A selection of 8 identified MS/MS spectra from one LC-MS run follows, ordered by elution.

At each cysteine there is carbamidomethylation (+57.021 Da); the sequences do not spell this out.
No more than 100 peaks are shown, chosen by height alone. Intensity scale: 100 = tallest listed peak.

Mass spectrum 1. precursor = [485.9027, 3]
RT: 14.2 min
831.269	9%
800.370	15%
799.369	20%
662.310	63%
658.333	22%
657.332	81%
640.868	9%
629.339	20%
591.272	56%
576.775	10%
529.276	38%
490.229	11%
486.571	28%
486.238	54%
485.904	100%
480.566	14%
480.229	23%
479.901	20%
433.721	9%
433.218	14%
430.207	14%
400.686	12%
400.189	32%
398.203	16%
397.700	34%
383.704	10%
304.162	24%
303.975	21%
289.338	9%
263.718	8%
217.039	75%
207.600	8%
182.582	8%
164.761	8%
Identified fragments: y2 +ER at 304.162, y4 +GE at 490.229, y5 +T at 591.272, y6 +A at 662.310, y7 +H at 799.369, y7 2+ at 400.189, b4 at 430.207, b5 +V at 529.276, b6 +Q at 657.332, b7 2+ +H at 397.700, b8 2+ +A at 433.218, b11 2+ +TGE at 576.775, a6 at 629.339, precursor-H2O 3+ at 479.901, precursor-NH3 3+ at 480.229, precursor 3+ at 485.904, b7 2+ isotope at 398.203, b8 2+ isotope at 433.721, precursor-NH3 3+ isotope at 480.566, precursor 3+ isotope at 486.238, precursor 3+ 2nd isotope at 486.571, b6 isotope at 658.333, y7 isotope at 800.370
Peptide candidates:
* RSEGVQHATGEER | high
Error: +0.0 ppm
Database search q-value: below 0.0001
Measured neutral mass: 1454.686 Da

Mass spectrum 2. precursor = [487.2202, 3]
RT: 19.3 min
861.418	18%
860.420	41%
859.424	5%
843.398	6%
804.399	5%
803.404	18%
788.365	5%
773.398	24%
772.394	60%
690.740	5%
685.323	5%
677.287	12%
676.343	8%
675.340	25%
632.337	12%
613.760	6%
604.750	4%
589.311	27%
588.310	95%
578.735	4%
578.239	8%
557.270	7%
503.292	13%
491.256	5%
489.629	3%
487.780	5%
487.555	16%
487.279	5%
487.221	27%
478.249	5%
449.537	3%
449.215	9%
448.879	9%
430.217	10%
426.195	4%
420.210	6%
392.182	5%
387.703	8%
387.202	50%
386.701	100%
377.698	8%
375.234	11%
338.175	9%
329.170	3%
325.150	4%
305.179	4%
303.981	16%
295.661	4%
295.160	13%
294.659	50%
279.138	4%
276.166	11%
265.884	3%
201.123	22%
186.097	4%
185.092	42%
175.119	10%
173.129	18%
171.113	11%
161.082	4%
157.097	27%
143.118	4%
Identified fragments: y3 +ASK at 305.179, y4 +D at 420.210, y5 +H at 557.270, y5 2+ at 279.138, y7 2+ +PE at 392.182, y11 3+ at 448.879, b5 at 677.287, b9 2+ at 578.239, b10 2+ +A at 613.760, b10-H2O 2+ at 604.750, precursor 3+ at 487.221, y11 3+ isotope at 449.215, precursor 3+ isotope at 487.555, b9 2+ isotope at 578.735
Peptide candidates:
* DFREEPEHDASK | fairly high
Error: +0.8 ppm
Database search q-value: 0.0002
Measured neutral mass: 1458.639 Da
Looks chimeric with: LSPSPTSQR (2+, m/z 486.76): y1 at 175.119, b2 at 201.123, y4 at 491.256, y5 at 588.310, y6 at 675.340, y7 at 772.394, y8 at 859.424

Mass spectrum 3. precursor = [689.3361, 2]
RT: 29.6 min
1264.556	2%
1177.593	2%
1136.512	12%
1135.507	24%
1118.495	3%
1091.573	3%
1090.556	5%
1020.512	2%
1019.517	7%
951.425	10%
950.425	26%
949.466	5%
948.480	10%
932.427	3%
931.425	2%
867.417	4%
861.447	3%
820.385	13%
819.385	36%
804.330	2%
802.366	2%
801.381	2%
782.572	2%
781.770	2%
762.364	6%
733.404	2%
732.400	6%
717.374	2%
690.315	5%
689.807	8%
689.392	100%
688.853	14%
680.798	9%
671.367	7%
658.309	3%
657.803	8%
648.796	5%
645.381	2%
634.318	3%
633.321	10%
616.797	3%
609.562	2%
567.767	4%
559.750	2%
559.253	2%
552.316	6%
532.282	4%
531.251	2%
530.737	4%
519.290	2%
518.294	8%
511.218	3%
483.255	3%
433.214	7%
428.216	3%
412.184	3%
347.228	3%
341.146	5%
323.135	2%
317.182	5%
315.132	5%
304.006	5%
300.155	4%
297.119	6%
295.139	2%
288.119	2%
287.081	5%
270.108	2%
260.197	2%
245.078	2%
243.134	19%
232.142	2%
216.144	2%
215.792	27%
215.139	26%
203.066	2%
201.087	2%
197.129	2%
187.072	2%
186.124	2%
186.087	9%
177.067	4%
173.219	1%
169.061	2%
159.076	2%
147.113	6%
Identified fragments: y2 +GR at 232.142, y4 +SN at 433.214, y5 +V at 532.282, y6 +L at 645.381, y7 +S at 732.400, y8 +E at 861.447, y9 +S at 948.480, y10 +A at 1019.517, y11 +A at 1090.556, y12 +S at 1177.593, b2 +EA at 201.087, b3 +S at 288.119, b3-H2O at 270.108, b4-H2O at 341.146, b5-H2O at 412.184, y7 isotope at 733.404, y10 isotope at 1020.512
Peptide candidates:
* EASAASESLVSNGR | fairly high
Error: +3.2 ppm
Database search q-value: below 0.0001
Measured neutral mass: 1376.658 Da
Looks chimeric with: LEGQMGEDGNSIK (2+, m/z 689.32): y1 at 147.113, b2 at 243.134, y2 at 260.197, b3 at 300.155, y3 at 347.228, b4 at 428.216, y5 at 518.294, b5 at 559.253, y6 at 633.321, y7 at 762.364, y8 at 819.385, y9 at 950.425, y11 at 1135.507, y12 at 1264.556

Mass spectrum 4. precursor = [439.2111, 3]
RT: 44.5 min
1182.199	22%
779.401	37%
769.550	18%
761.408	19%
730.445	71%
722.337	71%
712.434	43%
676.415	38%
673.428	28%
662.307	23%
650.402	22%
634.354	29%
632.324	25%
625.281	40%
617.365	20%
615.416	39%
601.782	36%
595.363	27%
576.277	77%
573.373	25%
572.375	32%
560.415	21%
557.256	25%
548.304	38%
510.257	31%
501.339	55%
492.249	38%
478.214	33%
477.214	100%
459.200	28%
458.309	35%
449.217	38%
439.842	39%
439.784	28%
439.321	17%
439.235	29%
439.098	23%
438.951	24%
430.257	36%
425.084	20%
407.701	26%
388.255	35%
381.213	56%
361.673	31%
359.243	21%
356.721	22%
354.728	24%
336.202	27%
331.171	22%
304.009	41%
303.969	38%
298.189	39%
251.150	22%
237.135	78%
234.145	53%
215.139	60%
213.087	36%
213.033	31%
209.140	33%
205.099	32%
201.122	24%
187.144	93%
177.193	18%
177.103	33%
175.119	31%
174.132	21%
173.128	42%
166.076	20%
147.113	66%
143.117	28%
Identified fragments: y1 +K at 147.113, y2 +S at 234.145, y3 +F at 381.213, y4 +E at 510.257, y5 +D at 625.281, y6 +P at 722.337, y6 2+ at 361.673, y4-H2O at 492.249, b4-H2O at 477.214, b5-H2O at 576.277, b8-H2O 2+ at 459.200, internal VHV at 336.202, internal HVPD at 449.217, b4-H2O isotope at 478.214
Peptide candidates:
* EEVHVPDEFSK | high
Error: +1.7 ppm
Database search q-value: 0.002
Measured neutral mass: 1314.611 Da
Looks chimeric with: FGTAIAAVK (2+, m/z 439.26): b2 at 205.099, y4 at 388.255, y5 at 501.339, y6 at 572.375, y7 at 673.428, y8 at 730.445

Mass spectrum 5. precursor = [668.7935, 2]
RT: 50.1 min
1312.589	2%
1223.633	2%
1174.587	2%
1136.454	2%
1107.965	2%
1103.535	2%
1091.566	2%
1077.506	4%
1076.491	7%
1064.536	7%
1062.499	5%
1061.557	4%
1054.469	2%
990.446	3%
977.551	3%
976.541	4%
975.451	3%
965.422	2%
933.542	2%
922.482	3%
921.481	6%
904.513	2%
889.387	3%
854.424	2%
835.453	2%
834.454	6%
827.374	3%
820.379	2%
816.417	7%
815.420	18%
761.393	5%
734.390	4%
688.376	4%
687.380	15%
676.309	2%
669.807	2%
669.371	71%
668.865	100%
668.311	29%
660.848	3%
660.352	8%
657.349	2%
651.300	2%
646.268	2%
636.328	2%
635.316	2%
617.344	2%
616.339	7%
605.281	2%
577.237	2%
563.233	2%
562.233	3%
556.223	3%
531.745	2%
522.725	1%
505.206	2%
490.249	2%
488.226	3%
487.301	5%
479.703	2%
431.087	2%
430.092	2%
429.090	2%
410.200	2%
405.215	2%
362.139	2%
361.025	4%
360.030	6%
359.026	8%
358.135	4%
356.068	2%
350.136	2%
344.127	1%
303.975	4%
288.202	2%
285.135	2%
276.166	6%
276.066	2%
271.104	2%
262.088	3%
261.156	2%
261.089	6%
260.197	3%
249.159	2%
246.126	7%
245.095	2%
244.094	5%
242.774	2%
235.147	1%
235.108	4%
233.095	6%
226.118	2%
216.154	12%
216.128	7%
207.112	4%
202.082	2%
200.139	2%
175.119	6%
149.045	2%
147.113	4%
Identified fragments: y1 +K at 147.113, y2 +L at 260.197, y4 +DD at 490.249, y5 +D at 605.281, y7 +PL at 815.420, y8 +C at 975.451, y8 2+ at 488.226, y9 +T at 1076.491, b2 +ME at 261.089, b3 +T at 362.139, b3-H2O at 344.127, a2 at 233.095, y7 isotope at 816.417
Peptide candidates:
* METCPLDDDLK | high
Error: +2.8 ppm
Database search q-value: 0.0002
Measured neutral mass: 1335.572 Da
Looks chimeric with: QGQEHIGSSCSFAEQALR (3+, m/z 668.98): y1 at 175.119, y2 at 288.202, y4 at 487.301, y5 at 616.339, y6 at 687.380, y8 at 921.481, y12 at 1312.589

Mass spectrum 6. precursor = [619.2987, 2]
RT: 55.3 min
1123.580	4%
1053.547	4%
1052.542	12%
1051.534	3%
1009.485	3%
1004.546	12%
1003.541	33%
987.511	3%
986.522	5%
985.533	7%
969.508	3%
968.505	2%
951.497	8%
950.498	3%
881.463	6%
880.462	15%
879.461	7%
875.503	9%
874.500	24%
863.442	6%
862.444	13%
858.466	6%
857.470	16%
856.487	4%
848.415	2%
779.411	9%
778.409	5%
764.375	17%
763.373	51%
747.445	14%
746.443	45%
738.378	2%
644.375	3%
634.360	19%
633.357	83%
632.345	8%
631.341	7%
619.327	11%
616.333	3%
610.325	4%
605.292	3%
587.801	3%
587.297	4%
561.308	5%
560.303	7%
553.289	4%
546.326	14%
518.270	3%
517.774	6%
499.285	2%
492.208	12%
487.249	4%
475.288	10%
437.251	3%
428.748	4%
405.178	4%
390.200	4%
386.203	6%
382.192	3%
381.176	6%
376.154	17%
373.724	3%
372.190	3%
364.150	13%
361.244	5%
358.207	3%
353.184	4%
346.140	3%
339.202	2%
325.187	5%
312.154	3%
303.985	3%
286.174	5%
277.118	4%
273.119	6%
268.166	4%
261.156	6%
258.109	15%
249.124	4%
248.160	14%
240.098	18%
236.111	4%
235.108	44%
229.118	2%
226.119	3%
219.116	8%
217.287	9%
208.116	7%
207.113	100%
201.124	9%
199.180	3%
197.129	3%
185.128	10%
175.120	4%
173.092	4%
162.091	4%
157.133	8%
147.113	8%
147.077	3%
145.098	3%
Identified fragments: y1 +R at 175.120, y3 +VY at 437.251, y6 +PND at 763.373, y6 2+ at 382.192, y7 +V at 862.444, y8 +M[+15.9949] at 1009.485, b2 +DL at 229.118, b3 +M[+15.9949] at 376.154, b3-CH4SO at 312.154, a2 at 201.124, precursor-CH4SO 2+ at 587.297, precursor-CH4SO 2+ isotope at 587.801, y6 isotope at 764.375, y7 isotope at 863.442
Peptide candidates:
* DLM[+15.9949]VPNDVYR | fairly high
Error: +1.6 ppm
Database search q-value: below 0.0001
Measured neutral mass: 1236.583 Da
Looks chimeric with: LATATFAGIENK (2+, m/z 618.34): y1 at 147.113, b2 at 185.128, y2 at 261.156, b3 at 286.174, y3 at 390.200, y5 at 560.303, y6 at 631.341, y7 at 778.409, y8 at 879.461, y9 at 950.498

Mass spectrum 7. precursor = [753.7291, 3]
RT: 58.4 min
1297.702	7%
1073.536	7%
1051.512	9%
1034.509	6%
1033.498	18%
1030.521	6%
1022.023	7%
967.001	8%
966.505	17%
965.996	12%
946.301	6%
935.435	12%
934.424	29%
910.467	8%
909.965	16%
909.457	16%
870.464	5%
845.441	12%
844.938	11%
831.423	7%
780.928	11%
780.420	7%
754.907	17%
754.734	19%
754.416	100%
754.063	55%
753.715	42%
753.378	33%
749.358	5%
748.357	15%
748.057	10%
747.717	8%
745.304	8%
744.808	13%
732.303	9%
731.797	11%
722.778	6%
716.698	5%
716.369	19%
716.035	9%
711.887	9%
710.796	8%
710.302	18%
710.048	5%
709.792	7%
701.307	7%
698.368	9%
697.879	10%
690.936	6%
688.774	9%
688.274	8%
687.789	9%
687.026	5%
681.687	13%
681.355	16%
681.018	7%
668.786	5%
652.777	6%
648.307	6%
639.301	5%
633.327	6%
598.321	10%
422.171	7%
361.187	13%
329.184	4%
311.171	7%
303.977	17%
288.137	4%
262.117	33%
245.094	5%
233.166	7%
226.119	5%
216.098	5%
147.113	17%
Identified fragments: y1 +K at 147.113, y5 at 598.321, y12 2+ at 711.887, y13 2+ +H at 780.420, y14 2+ +E at 844.938, y15 2+ +E at 909.457, y16 2+ +L at 965.996, y17 3+ +Q at 687.026, y18 2+ +S at 1073.536, y18 3+ at 716.035, b3 +LSQ at 329.184, b14 2+ at 831.423, b3-H2O at 311.171, precursor-H2O 3+ at 747.717, y18 3+ isotope at 716.369, y18 3+ 2nd isotope at 716.698, precursor-H2O 3+ isotope at 748.057, y13 2+ isotope at 780.928, y14 2+ isotope at 845.441, y15 2+ isotope at 909.965, y15 2+ 2nd isotope at 910.467, y16 2+ isotope at 966.505, y16 2+ 2nd isotope at 967.001
Peptide candidates:
* LSQLEEHLAQLRENPPQEK | fairly high
Error: -0.0 ppm
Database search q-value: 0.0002
Measured neutral mass: 2258.165 Da

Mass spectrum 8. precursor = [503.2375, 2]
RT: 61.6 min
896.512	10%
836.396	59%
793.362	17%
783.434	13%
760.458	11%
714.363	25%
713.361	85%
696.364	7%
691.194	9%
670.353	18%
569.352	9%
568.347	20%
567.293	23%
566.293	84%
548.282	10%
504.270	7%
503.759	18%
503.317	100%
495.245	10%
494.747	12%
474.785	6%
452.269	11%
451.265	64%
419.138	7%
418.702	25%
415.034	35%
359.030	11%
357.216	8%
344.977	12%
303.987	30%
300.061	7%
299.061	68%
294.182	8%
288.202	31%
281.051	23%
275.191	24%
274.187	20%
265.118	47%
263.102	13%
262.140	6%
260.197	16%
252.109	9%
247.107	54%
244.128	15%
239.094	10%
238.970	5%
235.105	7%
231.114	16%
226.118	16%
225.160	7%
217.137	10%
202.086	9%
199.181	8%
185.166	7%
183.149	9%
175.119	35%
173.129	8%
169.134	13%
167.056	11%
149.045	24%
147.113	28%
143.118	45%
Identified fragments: y1 +R at 175.119, y2 +I at 288.202, y3 +Y at 451.265, y4 +D at 566.293, y5 +F at 713.361, y4-H2O at 548.282, a2 at 265.118, y3 isotope at 452.269, y4 isotope at 567.293, y5 isotope at 714.363
Peptide candidates:
* EYFDYIR | high
Error: +0.1 ppm
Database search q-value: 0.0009
Measured neutral mass: 1004.460 Da

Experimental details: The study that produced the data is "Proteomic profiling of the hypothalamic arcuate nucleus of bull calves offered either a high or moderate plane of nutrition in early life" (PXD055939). Sample from Bos taurus. The study asks how a high versus moderate plane of nutrition from 2 to 12 weeks of age affects the proteome of the hypothalamic arcuate nucleus in dairy bull calves, in the context of earlier reproductive development. Arcuate nucleus tissue was collected at 12 weeks of age from calves in both diet groups and analysed by label-free proteomics, alongside miRNA and mRNA sequencing. Tissue homogenised with beads, protein extracted and digested with the PreOmics iST kit; peptides in 3% acetonitrile/0.1% formic acid analysed by label-free nanoLC-MS/MS on an M-Class UPLC coupled to a Q Exactive HF-X; MaxQuant/Andromeda search. Sample conditions: material: hypothalamic arcuate nucleus. Proteolysis was carried out with trypsin. Ion dissociation was performed by HCD.